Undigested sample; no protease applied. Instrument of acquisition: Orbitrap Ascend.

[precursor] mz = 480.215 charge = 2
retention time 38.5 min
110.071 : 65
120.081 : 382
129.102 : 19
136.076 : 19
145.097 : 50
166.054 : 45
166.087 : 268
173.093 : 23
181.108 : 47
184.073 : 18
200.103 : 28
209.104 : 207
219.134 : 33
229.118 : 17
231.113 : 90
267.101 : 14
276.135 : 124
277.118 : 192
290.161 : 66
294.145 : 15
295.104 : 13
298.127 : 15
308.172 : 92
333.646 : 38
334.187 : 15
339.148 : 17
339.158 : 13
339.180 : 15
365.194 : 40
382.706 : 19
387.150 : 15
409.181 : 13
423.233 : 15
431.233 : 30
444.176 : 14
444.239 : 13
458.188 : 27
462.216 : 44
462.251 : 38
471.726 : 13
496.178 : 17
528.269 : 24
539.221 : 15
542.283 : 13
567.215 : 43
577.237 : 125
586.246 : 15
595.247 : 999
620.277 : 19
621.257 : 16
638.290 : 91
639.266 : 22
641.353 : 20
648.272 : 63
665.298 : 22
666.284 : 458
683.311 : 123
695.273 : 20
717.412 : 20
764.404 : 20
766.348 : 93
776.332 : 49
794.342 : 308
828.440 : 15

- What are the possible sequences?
  HAVGDDAQF - 99%

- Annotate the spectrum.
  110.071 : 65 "immonium H"
120.081 : 382 "immonium F"
129.102 : 19 "none"
136.076 : 19 "none"
145.097 : 50 "none"
166.054 : 45 "none"
166.087 : 268 "y1"
173.093 : 23 "none"
181.108 : 47 "a2"
184.073 : 18 "none"
200.103 : 28 "int. AQ"
209.104 : 207 "b2"
219.134 : 33 "none"
229.118 : 17 "none"
231.113 : 90 "none"
267.101 : 14 "none"
276.135 : 124 "y2-H2O"
277.118 : 192 "y2-NH3"
290.161 : 66 "b3-H2O"
294.145 : 15 "y2"
295.104 : 13 "none"
298.127 : 15 "b6^2"
308.172 : 92 "b3"
333.646 : 38 "b7^2"
334.187 : 15 "none"
339.148 : 17 "none"
339.158 : 13 "none"
339.180 : 15 "none"
365.194 : 40 "b4"
382.706 : 19 "none"
387.150 : 15 "int. VGDD"
409.181 : 13 "none"
423.233 : 15 "none"
431.233 : 30 "none"
444.176 : 14 "none"
444.239 : 13 "none"
458.188 : 27 "none"
462.216 : 44 "none"
462.251 : 38 "none"
471.726 : 13 "none"
496.178 : 17 "none"
528.269 : 24 "none"
539.221 : 15 "none"
542.283 : 13 "none"
567.215 : 43 "none"
577.237 : 125 "b6-H2O"
586.246 : 15 "none"
595.247 : 999 "b6"
620.277 : 19 "none"
621.257 : 16 "none"
638.290 : 91 "a7"
639.266 : 22 "none"
641.353 : 20 "none"
648.272 : 63 "b7-H2O"
665.298 : 22 "none"
666.284 : 458 "b7"
683.311 : 123 "none"
695.273 : 20 "none"
717.412 : 20 "none"
764.404 : 20 "none"
766.348 : 93 "a8"
776.332 : 49 "b8-H2O"
794.342 : 308 "b8"
828.440 : 15 "none"
Apparently also in the isolation window: VPHGHITSL (2+, m/z 480.77): 219.134 -> y2, 334.187 -> b3, 528.269 -> b5, 641.353 -> b6, 764.404 -> y7